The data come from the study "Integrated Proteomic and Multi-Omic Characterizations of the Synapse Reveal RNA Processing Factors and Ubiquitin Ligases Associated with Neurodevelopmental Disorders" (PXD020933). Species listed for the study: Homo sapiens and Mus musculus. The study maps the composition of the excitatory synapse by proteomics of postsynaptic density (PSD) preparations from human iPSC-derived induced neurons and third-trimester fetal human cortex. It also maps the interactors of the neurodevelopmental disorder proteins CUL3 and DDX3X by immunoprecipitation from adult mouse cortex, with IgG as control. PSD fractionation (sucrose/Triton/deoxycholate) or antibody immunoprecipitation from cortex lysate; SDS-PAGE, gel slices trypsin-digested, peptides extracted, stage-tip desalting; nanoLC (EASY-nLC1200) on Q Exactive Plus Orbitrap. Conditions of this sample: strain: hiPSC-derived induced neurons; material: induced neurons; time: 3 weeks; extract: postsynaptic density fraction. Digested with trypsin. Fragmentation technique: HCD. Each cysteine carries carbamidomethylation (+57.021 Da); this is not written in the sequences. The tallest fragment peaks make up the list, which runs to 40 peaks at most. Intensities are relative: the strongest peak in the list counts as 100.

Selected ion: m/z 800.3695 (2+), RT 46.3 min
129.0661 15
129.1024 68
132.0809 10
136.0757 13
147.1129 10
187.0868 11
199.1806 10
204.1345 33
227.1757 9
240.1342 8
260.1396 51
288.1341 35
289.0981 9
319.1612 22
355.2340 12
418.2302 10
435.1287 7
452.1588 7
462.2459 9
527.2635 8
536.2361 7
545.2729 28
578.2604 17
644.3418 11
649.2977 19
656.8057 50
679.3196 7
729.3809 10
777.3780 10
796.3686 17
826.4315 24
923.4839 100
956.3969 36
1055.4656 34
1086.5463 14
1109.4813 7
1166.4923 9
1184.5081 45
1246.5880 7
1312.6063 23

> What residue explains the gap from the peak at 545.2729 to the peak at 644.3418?
Measured gap 99.0689 versus residue mass 99.0684: a match to valine (V).

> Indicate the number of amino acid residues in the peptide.
Number of residues: 13.

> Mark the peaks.
147.1129 (y_1 +K), 204.1345 (y_2 +G), 319.1612 (y_3 +D), 418.2302 (y_4 +V), 578.2604 (y_5 +C), 649.2977 (y_6 +A), 796.3686 (y_7 +F), 956.3969 (y_8 +C), 1055.4656 (y_9 +V), 1184.5081 (y_10 +E), 1312.6063 (y_11 +K), 656.8057 (y_11(2+)), 288.1341 (b_2 +TW), 545.2729 (b_4 +KE), 644.3418 (b_5 +V), 129.1024 (y_1-H2O), 1166.4923 (y_10-H2O), 527.2635 (b_4-H2O), 260.1396 (a_2)

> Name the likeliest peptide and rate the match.
* TWKEVCFACVDGK (secure, 99%)
Another precursor seems to contribute: LLQCYPPPEDAAVK, 2+, precursor 800.91. Ions: 227.1757 (b_2), 355.2340 (b_3), 729.3809 (y_7), 826.4315 (y_8), 923.4839 (y_9), 1086.5463 (y_10)